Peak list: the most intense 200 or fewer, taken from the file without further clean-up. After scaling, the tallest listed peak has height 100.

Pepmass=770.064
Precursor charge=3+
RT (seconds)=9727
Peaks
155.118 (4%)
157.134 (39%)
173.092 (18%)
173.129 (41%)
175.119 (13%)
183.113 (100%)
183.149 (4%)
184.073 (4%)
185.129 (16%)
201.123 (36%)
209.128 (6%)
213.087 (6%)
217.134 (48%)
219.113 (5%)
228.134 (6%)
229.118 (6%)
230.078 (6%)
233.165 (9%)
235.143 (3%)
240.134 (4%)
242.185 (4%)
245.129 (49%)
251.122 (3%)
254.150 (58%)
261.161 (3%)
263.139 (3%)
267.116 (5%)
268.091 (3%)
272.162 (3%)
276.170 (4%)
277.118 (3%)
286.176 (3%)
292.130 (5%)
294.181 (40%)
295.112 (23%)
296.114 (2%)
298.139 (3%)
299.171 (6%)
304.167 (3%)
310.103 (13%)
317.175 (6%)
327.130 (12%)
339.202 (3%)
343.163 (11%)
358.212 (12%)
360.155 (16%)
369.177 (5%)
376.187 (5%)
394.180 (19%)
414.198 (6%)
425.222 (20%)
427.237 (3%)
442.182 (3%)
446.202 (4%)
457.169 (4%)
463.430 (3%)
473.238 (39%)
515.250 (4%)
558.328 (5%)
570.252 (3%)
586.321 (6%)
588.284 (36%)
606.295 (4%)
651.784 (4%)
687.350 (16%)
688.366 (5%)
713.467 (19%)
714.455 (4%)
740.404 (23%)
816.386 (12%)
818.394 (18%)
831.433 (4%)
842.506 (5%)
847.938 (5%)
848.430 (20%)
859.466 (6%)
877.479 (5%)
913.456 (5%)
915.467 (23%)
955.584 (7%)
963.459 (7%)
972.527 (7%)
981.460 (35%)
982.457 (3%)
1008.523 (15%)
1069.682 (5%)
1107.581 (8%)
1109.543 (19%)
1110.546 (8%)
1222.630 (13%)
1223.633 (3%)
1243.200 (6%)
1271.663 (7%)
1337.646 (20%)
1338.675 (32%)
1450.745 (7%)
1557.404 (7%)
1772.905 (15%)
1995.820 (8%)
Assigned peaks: 173.13 a2+, 183.11 b2-H2O+, 201.12 b2+, 254.15 b3-H2O+, 272.16 b3+, 276.17 y2-H2O+, 286.18 int(TAI), 294.18 y2+, 299.17 int(AIN), 327.13 int(NDP), 343.16 int(IND), 358.21 int(PFI), 360.16 int(DPF), 376.19 int(FID), 394.18 int(YMV), 414.20 int(AIND), 425.22 y3+, 442.18 int(YMF), 473.24 int(DPFI), 586.32 int(PFIDL), 588.28 y4+, 687.35 y5+, 818.39 y6+, 847.94 y13++, 981.46 y7+, 982.46 y7+ isotope, 1109.54 y8+, 1110.55 y8+ isotope, 1222.63 y9+, 1223.63 y9+ isotope, 1450.75 y11+
Putative peptide: VTAINDPFIDLKYMVYMFK
Estimated confidence: 99%
Share of listed intensity explained: 48%
Bonds covered: 12 of 18
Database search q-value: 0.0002
Observed mass: 2307.170 Da
Order not shown by the fragments: V1-T2, I4-D6, P7-F8, I9-D10, F18-K19

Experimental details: The sample: organism: Carassius carassius. Protein digestion was performed with trypsin. Instrument of acquisition: Q Exactive.